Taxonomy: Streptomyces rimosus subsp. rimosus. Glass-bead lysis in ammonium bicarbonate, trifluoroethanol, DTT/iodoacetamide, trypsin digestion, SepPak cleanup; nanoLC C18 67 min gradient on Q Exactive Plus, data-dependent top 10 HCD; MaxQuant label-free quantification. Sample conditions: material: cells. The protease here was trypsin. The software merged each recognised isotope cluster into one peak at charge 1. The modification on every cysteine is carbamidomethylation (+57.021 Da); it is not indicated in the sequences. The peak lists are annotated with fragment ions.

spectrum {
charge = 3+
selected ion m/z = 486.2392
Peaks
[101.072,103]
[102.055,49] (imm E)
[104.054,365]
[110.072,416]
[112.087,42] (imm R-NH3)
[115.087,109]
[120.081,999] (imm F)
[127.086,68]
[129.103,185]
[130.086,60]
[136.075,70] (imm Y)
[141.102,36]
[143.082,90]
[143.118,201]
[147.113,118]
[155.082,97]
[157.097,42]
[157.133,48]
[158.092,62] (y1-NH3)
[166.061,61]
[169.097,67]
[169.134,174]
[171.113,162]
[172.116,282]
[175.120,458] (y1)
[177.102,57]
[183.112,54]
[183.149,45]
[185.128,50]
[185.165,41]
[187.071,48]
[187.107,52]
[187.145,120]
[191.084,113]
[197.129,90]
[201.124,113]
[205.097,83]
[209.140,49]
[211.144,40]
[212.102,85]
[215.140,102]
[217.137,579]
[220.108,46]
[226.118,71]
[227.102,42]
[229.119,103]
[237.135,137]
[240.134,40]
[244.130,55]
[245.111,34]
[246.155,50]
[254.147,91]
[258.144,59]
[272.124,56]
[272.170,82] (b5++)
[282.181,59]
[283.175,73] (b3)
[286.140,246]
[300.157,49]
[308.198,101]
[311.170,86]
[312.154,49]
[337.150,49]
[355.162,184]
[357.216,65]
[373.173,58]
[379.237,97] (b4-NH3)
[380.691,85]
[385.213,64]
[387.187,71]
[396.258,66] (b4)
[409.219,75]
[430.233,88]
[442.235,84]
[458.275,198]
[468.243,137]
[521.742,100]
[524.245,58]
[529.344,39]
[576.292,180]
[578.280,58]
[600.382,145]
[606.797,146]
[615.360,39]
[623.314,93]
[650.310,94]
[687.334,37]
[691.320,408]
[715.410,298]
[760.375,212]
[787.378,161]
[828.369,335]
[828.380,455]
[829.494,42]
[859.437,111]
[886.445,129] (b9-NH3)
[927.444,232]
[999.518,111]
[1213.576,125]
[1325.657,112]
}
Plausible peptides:
1. KPGLFSEGSDTYR (confidence 80%)